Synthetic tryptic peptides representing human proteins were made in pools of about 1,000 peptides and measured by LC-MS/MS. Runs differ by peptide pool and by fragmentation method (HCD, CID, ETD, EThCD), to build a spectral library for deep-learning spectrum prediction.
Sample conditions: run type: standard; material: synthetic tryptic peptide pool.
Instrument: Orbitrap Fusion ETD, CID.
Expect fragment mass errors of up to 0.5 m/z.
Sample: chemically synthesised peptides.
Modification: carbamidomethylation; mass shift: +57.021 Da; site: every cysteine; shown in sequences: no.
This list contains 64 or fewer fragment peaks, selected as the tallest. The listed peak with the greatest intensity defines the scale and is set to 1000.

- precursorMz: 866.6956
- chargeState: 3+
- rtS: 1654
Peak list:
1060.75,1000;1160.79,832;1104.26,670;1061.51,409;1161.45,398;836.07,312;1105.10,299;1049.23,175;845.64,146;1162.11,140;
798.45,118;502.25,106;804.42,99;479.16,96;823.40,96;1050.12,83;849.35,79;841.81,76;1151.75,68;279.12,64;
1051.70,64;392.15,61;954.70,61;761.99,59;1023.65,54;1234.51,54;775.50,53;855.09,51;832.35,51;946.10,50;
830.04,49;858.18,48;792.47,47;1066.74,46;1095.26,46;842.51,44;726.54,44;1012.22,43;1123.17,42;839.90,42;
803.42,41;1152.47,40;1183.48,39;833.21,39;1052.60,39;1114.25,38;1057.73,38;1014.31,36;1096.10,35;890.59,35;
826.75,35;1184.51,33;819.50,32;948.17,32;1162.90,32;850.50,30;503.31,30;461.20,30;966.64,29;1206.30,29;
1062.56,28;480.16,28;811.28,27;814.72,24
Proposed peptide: MM[Oxidation]LSPDQAADSDHPSSAHSDPESLG
How sure: uncertain, 50%
Other candidates: M[Oxidation]MLSPDQAADSDHPSSAHSDPESLG, uncertain, 45%
Peak labels for the first candidate: 502.25 y5, 1183.48 y12, 761.99 y15++, 855.09 y17++, 1060.75 y21++, 1104.26 y22++, 1160.79 y23++, 279.12 b2, 392.15 b3, 479.16 b4, 1049.23 b20++, 1162.11 b22++, 804.42 b23+++, 461.20 b4-H2O, 823.40 y8-H2O or y24+++, 480.16 b4 M+1, 503.31 y5 M+1, 1184.51 y12 M+1